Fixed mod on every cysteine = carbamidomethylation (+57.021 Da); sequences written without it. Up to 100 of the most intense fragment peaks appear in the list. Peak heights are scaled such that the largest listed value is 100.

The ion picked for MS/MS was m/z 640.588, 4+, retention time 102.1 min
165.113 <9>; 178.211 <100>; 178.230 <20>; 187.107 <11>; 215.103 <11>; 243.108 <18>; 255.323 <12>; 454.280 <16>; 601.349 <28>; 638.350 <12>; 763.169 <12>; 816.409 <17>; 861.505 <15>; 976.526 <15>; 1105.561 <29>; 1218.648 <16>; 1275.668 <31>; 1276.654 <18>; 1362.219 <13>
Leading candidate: VDMDK(gg)LLGGQIGLEDFIFAHVK
Confidence: 0.90
Modifications: a diglycine remnant of ubiquitin on K5; Formula: C116H183N29O34S; Matched intensity: 50%; Bonds covered: 8 of 21; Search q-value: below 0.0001; Protein match: PDZ domain-containing protein GIPC1 (GIPC1, O14908); Location: 107-128; Protein's organism: Homo sapiens
Fragment assignments:
mz,ion
454.28,y4
601.35,y5
861.51,y7
976.53,y8
1105.56,y9
1218.65,y10
1275.67,y11
638.35,y11²⁺
215.10,b2
187.11,a2
243.11,int GGQ

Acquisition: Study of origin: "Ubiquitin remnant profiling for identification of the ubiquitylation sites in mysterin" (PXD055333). The origin of the sample is Homo sapiens. Conditions of this sample: strain: HEK293T; material: cells; genotype: mysterin RING finger mutant (H4014N) overexpression; extract: K-ε-GG ubiquitin remnant peptide enrichment. The proteins underwent trypsin digestion. Instrument: Orbitrap Fusion Lumos; fragmentation: HCD.